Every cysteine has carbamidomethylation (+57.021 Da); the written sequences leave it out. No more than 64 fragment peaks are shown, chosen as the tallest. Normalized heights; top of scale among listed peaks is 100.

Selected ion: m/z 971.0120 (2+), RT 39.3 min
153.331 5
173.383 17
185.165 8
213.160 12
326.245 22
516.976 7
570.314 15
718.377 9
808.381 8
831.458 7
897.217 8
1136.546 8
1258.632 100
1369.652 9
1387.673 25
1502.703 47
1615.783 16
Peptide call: VLLLDEPTNDLDVDTLR
Match probability: 90%
Close rivals: nothing close
Elemental formula: C84H141N21O31; Precursor mass error: -0.4 ppm; Explained intensity: 79%; Bond coverage: 7 of 16; Species: Ferrimicrobium acidiphilum; Precursor neutral mass: 1940.009 Da; Termini: one end was not made by the enzyme
Ion assignments: 1258.63 -> y11 | 1502.70 -> y13 | 1387.67 -> y12 | 326.25 -> b3 | 1615.78 -> y14 | 213.16 -> b2 | 1369.65 -> y12-H2O | 718.38 -> y6 | 185.17 -> a2 | 831.46 -> y7

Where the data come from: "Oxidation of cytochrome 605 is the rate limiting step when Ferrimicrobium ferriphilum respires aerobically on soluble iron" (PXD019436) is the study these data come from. The sample derives from Ferrimicrobium acidiphilum DSM 19497. Sample conditions: strain: DSM 19497; material: cells. Proteins were proteolysed with trypsin. Instrument and fragmentation method: Orbitrap Fusion, HCD.